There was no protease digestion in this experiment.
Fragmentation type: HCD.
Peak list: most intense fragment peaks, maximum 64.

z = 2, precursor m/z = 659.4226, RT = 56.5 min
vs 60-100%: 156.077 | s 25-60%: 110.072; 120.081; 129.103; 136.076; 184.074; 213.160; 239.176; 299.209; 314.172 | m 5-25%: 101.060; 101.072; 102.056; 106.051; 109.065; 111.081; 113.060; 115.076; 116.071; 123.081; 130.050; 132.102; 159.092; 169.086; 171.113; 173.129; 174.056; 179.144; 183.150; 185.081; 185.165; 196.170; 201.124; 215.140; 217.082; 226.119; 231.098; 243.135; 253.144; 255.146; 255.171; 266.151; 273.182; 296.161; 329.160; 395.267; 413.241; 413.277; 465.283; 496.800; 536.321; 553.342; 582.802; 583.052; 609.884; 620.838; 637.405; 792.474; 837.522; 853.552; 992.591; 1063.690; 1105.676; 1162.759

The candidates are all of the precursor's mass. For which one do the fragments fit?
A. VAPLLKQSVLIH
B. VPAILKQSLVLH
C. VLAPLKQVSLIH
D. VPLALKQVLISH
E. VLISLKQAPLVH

E (VLISLKQAPLVH). How many b and y ions does each candidate match? 5 for A, 4 for B, 6 for C, 3 for D and 15 for E.

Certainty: 99%
Ion assignments: 156.077 y(1); 255.146 y(2); 465.283 y(4); 536.321 y(5); 792.474 y(7); 992.591 y(9); 496.800 y(9)^2; 1105.676 y(10); 553.342 y(10)^2; 609.884 y(11)^2; 213.160 b(2); 413.277 b(4); 853.552 b(8); 1063.690 b(10); 1162.759 b(11); 395.267 b(4)-H2O; 185.165 a(2); 101.072 immonium Q; 110.072 immonium H